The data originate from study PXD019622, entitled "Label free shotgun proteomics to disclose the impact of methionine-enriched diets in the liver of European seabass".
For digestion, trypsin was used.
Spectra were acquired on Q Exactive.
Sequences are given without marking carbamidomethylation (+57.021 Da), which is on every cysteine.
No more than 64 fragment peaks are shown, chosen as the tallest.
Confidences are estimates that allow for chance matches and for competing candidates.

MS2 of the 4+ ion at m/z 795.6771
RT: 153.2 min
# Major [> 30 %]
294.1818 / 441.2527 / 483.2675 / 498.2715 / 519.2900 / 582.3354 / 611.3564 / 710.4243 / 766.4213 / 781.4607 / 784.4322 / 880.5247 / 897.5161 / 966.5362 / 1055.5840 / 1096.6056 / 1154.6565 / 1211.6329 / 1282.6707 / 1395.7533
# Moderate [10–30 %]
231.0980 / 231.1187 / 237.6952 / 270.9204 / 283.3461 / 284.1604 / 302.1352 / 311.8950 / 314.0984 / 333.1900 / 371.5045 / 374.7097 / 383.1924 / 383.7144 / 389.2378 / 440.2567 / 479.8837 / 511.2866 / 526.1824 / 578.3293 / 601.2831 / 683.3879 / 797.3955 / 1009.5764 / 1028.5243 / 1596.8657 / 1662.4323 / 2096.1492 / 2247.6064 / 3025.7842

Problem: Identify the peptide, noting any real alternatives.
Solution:
1. RTGPAVTTLSAVTEAESLIADSEVAVIGFFK (99%)

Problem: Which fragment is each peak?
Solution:
int. TE: 231.0980
y_2+: 294.1818
int. TEA: 302.1352
b_7-H2O++: 333.1900
b_8-H2O++: 383.7144
b_9-H2O++: 440.2567
y_3+: 441.2527
b_5+: 483.2675
y_4+: 498.2715
b_11-H2O++: 519.2900
b_6+: 582.3354
y_5+: 611.3564
b_7+: 683.3879
y_6+: 710.4243
b_8-H2O+: 766.4213
y_7+: 781.4607
b_8+: 784.4322
y_8+: 880.5247
b_9+: 897.5161
b_10-H2O+: 966.5362
y_9+: 1009.5764
b_11+: 1055.5840
y_10+: 1096.6056
b_12+: 1154.6565
y_11+: 1211.6329
y_12+: 1282.6707
y_13+: 1395.7533

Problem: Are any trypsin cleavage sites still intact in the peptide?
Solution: 1 (after R1).

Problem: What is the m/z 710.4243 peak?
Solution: m/z 710.4243, ion y_6+, the last 6 residues (VIGFFK), charge 1+.